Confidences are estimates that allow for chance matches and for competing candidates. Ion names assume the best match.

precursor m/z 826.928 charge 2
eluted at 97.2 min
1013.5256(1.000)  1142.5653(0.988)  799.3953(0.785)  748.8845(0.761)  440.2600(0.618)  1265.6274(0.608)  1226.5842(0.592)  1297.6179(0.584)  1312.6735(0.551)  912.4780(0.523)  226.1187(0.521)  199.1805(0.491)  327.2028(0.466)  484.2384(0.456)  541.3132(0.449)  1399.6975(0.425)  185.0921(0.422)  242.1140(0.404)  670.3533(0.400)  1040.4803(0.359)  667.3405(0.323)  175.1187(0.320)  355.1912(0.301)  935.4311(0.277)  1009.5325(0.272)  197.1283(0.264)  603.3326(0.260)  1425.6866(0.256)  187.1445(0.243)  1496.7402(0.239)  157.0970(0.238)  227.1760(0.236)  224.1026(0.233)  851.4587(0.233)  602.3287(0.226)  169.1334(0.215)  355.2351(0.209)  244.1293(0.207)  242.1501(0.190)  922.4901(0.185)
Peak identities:
  175.12 y1+ +R
  440.26 y4+ +PAP
  541.31 y5+ +T
  670.35 y6+ +E
  799.40 y7+ +E
  912.48 y8+ +L
  1013.53 y9+ +T
  1142.57 y10+ +E
  1312.67 y12+ +GL
  1399.70 y13+ +S
  1496.74 y14+ +P
  748.88 y14++
  157.10 b2+ +GV
  169.13 internal VP-CO
  185.09 internal PS
  197.13 internal VP
  224.10 internal PSG-H2O
  242.11 internal PSG
  484.24 internal PSGLE
Peptide: GVPSGLETLEETPAPR
Confidence: very high, 99%
Could also be: nothing close
Calculated monoisotopic mass: 1651.8417 Da
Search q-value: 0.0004
Protein: Sulfotransferase 1A1 (Sult1a1, P17988)
Position in protein: 84-99
Observed mass: 1651.841 Da
Order not fixed by the main ion series: G1-V2, G5-L6, P13-P15

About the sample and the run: The sample material stems from Rattus norvegicus. Conditions of this sample: strain: Sprague-Dawley; material: liver; treatment: none (standard diet alone); dose: 0 mg/kg body weight; medium: standard diet; time: 12 weeks. enzyme=trypsin. The fragmentation method was HCD, and the measurements were made on Q Exactive.